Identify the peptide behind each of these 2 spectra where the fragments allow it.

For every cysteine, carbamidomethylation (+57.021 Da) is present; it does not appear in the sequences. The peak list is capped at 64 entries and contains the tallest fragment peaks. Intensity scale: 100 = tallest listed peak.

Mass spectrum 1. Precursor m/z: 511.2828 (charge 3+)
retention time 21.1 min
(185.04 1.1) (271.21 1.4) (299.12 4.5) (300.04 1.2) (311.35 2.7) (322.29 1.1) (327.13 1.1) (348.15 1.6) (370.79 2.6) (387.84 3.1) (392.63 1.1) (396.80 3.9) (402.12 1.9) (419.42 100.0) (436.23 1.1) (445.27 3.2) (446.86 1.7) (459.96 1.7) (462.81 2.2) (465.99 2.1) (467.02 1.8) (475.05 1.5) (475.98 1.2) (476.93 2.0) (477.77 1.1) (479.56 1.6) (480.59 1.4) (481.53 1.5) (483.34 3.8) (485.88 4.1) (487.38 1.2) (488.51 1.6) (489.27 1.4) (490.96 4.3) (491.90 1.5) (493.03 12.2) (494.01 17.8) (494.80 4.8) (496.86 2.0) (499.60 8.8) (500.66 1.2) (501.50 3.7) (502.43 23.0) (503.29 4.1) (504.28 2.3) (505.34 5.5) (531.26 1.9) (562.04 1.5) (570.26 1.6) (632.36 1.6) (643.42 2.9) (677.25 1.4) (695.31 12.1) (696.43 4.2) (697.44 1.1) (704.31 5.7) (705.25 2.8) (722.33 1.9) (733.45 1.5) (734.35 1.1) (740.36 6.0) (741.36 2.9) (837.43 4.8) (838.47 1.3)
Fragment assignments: 695.31 y5; 396.80 y6^2 +P; 445.27 y7^2 +P; 502.43 y8^2 +N; 643.42 b7; 740.36 b8 +P; 370.79 b8^2; 837.43 b9 +P; 494.01 y8-NH3^2; 419.42 b9^2 or y3; 696.43 y5+i; 741.36 b8+i; 838.47 b9+i
Sequence: ALLSGSNPPYLPFR
Estimated confidence: 90%
Bonds covered: 4 of 13
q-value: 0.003

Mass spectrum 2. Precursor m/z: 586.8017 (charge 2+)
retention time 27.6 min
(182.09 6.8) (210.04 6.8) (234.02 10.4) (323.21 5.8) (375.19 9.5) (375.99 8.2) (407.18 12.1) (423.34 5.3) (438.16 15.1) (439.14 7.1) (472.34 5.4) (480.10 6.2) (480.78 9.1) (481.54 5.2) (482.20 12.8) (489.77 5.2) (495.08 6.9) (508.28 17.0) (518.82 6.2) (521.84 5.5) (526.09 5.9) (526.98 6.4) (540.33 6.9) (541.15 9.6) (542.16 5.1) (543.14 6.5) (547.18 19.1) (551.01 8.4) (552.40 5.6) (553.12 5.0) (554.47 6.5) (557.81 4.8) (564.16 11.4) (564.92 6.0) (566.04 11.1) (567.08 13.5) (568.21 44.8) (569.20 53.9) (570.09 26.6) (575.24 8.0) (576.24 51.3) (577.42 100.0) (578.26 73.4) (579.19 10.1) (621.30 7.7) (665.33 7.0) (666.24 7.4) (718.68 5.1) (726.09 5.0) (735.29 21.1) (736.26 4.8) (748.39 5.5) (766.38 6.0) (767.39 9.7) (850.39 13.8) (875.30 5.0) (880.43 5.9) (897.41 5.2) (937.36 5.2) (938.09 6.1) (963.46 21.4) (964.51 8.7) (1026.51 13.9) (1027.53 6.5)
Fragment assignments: nothing assigned
Sequence: none found

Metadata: The biological source of the sample is Homo sapiens. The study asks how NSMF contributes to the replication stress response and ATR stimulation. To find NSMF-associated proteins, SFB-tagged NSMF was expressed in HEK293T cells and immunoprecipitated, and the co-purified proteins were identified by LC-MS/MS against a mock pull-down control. Conditions of this sample: strain: HEK293T; material: cell lysate; extract: FLAG-M2 immunoprecipitation, in-gel digest. Proteolysis was carried out with trypsin. Which instrument and fragmentation? Orbitrap Fusion Lumos and CID. The fragment scans are low resolution (about ±0.5 m/z).